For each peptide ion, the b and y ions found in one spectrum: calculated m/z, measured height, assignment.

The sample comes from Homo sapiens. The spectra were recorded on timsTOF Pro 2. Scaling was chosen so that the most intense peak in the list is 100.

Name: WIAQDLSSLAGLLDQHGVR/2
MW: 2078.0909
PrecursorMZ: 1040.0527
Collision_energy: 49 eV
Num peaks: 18
300.171 52 b_2+
468.268 27 y_4+
499.266 31 b_4+
596.326 20 y_5+
614.293 100 b_5+
711.353 12 y_6+
727.377 31 b_6+
814.409 24 b_7+
824.437 87 y_7+
937.521 28 y_8+
994.543 33 y_9+
1065.580 71 y_10+
1085.563 29 b_10+
1142.584 12 b_11+
1178.664 13 y_11+
1265.696 12 y_12+
1352.728 12 y_13+
1465.812 24 y_14+

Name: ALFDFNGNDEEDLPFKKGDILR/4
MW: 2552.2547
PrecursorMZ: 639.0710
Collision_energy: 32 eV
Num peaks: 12
332.197 65 b_3+
401.287 58 y_3+
537.327 15 y_9++
573.336 57 y_5+
593.869 100 y_10++
594.292 14 b_5+
701.430 12 y_6+
829.525 11 y_7+
923.471 76 y_16++
1073.647 24 y_9+
1367.539 72 b_12+
1559.843 25 y_13+

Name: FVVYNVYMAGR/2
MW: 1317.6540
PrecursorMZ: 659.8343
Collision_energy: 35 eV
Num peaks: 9
247.144 11 b_2+
346.213 100 b_3+
434.218 11 y_4+
597.281 89 y_5+
623.319 46 b_5+
696.350 11 y_6+
810.393 59 y_7+
973.456 45 y_8+
1072.524 25 y_9+

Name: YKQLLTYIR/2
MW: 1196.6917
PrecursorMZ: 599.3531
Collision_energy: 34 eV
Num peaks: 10
288.203 16 y_2+
292.166 34 b_2+
420.224 60 b_3+
451.266 8 y_3+
533.308 36 b_4+
552.314 44 y_4+
646.392 38 b_5+
665.398 100 y_5+
778.482 39 y_6+
906.541 90 y_7+

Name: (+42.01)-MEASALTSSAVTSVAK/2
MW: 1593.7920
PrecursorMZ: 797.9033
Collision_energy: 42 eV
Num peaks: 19
218.150 30 y_2+
303.101 92 b_2+
317.218 52 y_3+
374.138 100 b_3+
404.250 33 y_4+
461.170 38 b_4+
505.298 68 y_5+
532.207 47 b_5+
604.366 15 y_6+
645.291 45 b_6+
675.404 31 y_7+
746.339 38 b_7+
762.436 23 y_8+
849.468 41 y_9+
950.515 59 y_10+
1063.599 42 y_11+
1134.636 34 y_12+
1221.668 40 y_13+
1292.706 19 y_14+

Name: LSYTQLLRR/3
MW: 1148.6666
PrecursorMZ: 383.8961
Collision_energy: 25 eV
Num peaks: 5
393.751 90 y_6++
444.304 100 y_3+
465.234 66 b_4+
475.283 64 y_7++
518.799 75 y_8++

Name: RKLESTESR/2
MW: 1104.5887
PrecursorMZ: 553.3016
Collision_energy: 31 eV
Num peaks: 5
262.151 51 y_2+
579.273 100 y_5+
821.400 14 y_7+
844.452 34 b_7+
949.495 13 y_8+

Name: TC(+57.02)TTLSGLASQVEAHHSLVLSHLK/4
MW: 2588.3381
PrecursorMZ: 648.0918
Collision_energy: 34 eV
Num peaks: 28
260.197 62 y_2+
262.086 92 b_2+
363.133 24 b_3+
397.256 36 y_3+
464.181 82 b_4+
484.288 51 y_4+
517.311 69 y_9++
585.841 44 y_10++
597.372 53 y_5+
621.359 36 y_11++
664.297 14 b_6+
685.881 15 y_12++
696.440 38 y_6+
721.319 17 b_7+
735.415 51 y_13++
799.444 33 y_14++
809.524 18 y_7+
834.403 71 b_8+
842.960 32 y_15++
878.479 50 y_16++
896.556 14 y_8+
963.531 14 y_18++
1007.047 85 y_19++
1033.615 33 y_9+
1063.589 100 y_20++
1170.674 14 y_10+
1241.711 43 y_11+
1370.754 46 y_12+

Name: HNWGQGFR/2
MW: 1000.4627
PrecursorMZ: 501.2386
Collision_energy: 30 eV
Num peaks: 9
252.109 96 b_2+
379.209 46 y_3+
438.188 33 b_3+
495.210 27 b_4+
564.289 98 y_5+
623.268 42 b_5+
680.290 59 b_6+
750.368 14 y_6+
864.411 100 y_7+

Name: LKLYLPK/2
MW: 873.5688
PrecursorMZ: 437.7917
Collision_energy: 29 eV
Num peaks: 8
242.186 56 b_2+
244.166 94 y_2+
355.270 71 b_3+
357.250 100 y_3+
518.334 22 b_4+
520.313 44 y_4+
633.397 54 y_5+
761.492 26 y_6+

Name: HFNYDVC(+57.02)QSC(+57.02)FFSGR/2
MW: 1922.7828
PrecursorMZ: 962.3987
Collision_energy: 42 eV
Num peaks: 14
285.135 48 b_2+
399.178 41 b_3+
466.241 43 y_4+
613.309 19 y_5+
677.268 100 b_5+
773.340 76 y_6+
776.336 19 b_6+
860.372 65 y_7+
988.431 41 y_8+
1148.461 19 y_9+
1247.530 85 y_10+
1311.488 57 b_10+
1362.557 74 y_11+
1639.663 19 y_13+